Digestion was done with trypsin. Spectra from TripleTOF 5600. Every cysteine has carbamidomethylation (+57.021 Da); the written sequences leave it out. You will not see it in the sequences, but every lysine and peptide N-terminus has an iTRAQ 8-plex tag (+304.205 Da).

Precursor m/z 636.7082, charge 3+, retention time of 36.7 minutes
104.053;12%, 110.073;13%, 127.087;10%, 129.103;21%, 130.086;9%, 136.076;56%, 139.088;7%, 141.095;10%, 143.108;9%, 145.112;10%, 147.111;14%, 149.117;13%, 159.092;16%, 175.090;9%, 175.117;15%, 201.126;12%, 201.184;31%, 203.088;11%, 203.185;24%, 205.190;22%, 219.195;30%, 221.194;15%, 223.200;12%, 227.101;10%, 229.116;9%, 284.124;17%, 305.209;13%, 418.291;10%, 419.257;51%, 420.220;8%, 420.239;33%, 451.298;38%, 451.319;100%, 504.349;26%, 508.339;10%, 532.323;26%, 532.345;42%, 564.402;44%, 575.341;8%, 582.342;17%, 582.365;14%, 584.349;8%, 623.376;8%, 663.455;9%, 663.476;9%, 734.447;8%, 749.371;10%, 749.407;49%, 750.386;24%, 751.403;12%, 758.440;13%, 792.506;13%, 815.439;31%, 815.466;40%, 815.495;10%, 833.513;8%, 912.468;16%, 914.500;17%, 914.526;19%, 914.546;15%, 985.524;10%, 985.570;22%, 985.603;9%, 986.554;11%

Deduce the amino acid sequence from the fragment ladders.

Given a precursor m/z of 636.7082 and a charge of 3+, the neutral mass equals 1907.103 Da.

y series from the C-terminal end, starting value H2O + H+ (19.018):
y1 451.319: +432.301 = K(+304.21)
y2 564.402: +113.083 = L/I
y3 663.476: +99.074 = V
y4 792.506: +129.030 = E
End of the y ladder to MH+: 1115.60 = an unread stretch

Take a proton (1.007) as the start and read the b series from the N-terminus:
b1 419.257: +418.250 = N with the terminal +304.21
b2 532.345: +113.088 = L/I
b4 758.440: +226.095 = maybe E + P; order not shown
b5 815.466: +57.026 = G
b6 914.526: +99.060 = V
b7 985.570: +71.044 = A

Between the cleavages of b 985.570 and y 792.506, by the precursor mass: 131.04 = M

What the steps support is NL[226.095 Da]GVAMEVLK; they leave the rest open. Mass does not tell L from I, so L stands for either.

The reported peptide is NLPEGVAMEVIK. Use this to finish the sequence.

The gap of 226.095 is PE, calculated 226.095.
The peptide's calculated mass is 1907.101 Da.

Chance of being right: 99%
Marked peaks: 104.053 (M immonium), 284.124 (internal PEG), 419.257 (b1+), 451.319 (y1+), 504.349 (a2+), 532.345 (b2+), 564.402 (y2+), 663.476 (y3+), 758.440 (b4+), 792.506 (y4+), 815.466 (b5+), 914.526 (b6+), 985.570 (b7+)